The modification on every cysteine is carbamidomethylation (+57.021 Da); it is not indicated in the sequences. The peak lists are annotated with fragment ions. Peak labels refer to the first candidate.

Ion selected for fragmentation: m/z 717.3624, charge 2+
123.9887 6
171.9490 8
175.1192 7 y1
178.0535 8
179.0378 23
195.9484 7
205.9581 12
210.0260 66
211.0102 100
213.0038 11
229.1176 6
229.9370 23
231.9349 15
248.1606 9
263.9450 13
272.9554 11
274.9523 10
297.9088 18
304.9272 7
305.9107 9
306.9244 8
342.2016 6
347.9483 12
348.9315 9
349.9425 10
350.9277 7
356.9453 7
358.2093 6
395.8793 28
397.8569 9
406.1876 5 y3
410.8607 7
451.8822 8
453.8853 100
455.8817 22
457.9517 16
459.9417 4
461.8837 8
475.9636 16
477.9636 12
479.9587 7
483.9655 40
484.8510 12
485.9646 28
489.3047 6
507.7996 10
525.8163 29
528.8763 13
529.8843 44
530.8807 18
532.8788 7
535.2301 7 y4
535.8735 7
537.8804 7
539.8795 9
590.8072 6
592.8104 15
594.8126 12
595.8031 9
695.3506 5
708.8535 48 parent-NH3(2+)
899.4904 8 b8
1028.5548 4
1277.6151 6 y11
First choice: RLQSATIEECAR - 0.90
Modified residues: only the fixed ones
Formula: C57H100N20O21S
Mass error: +0.7 ppm
Explained intensity: 8%
Cleavages seen: 4 of 11
Neutral mass: 1432.710 Da
Order not shown by the fragments: L2-E8, C10-A11

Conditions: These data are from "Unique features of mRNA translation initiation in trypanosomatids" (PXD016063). The study covers Leishmania tarentolae and Trypanosoma cruzi strain CL Brener. Peptides were produced with trypsin as the protease. MS instrument: Q Exactive.